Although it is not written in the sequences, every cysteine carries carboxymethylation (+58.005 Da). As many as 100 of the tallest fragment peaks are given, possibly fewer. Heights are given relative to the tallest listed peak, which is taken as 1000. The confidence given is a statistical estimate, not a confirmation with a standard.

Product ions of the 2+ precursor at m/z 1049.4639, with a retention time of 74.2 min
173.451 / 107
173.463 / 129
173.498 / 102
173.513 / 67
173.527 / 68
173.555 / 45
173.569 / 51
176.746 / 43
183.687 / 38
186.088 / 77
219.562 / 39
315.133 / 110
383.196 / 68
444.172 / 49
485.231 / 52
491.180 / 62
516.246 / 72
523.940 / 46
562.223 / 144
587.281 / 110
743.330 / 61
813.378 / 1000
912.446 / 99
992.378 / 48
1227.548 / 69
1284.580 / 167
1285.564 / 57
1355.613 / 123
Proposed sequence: GQEADLEAGGEEVPEAN[-17.0265]GSAGK (0.35)
Precursor neutral mass: 2096.913 Da
Peak labels: 813.378 (y9); 1284.580 (y14); 1355.613 (y15); 587.281 (y7); 315.133 (b3); 912.446 (y10); 186.088 (b2); 516.246 (y6); 1227.548 (y13); 743.330 (b7); 1285.564 (b13); 444.172 (int(QEAD))

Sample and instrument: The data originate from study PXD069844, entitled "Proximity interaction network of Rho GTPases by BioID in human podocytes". Sample origin: Homo sapiens. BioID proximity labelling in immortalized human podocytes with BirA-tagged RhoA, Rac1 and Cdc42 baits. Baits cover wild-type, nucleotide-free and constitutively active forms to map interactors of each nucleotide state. Recorded for this sample: material: immortalized podocytes, streptavidin pulldown; treatment: BioID bait Rac1; genotype: nucleotide-free mutant. Protease for the digest: trypsin. Which instrument? Orbitrap Fusion.